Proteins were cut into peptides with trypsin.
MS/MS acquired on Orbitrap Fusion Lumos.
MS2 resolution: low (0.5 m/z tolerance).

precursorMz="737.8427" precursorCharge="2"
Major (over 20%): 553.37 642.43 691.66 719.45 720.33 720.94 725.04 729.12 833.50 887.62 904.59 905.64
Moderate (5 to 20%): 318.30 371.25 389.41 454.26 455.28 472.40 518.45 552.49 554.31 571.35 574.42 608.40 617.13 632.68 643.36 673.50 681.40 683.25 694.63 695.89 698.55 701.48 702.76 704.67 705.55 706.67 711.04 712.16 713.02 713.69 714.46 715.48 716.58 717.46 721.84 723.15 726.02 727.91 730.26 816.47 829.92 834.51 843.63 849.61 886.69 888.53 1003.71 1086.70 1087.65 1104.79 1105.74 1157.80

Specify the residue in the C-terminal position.
K (lysine).

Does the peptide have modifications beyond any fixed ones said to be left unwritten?
Yes. Mods: acetylation on the N-terminus.

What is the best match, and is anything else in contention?
1. (+42.01)-AEGATVANSNEANGK, probability 0.99

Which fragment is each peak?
{"y3": 318.30, "b4": 371.25, "y4": 389.41, "b5-H2O": 454.26, "b5-H2O M+1": 455.28, "b5": 472.40, "y5": 518.45, "b6": 571.35, "y13++": 617.13, "y6": 632.68, "b7": 642.43, "b7 M+1": 643.36, "y14++": 681.40, "y7-H2O": 701.48, "y7": 719.45, "p-H2O++": 729.12, "y8-NH3": 816.47, "y8": 833.50, "y8 M+1": 834.51, "b9": 843.63, "y9-NH3": 887.62, "y9-NH3 M+1": 888.53, "y9": 904.59, "y9 M+1": 905.64, "y10": 1003.71, "b11": 1086.70, "y11": 1104.79, "y11 M+1": 1105.74, "b12 or y12-H2O": 1157.80}

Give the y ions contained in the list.
y3, y4, y5, y6, y7, y8, y9, y10, y11, y13 and y14.

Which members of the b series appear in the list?
b4, b5, b6, b7, b9 and b11.

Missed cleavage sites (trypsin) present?
It has none.

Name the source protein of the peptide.
Uncharacterized protein (SELMODRAFT_448753, D8T9Y0), residues 2 to 16.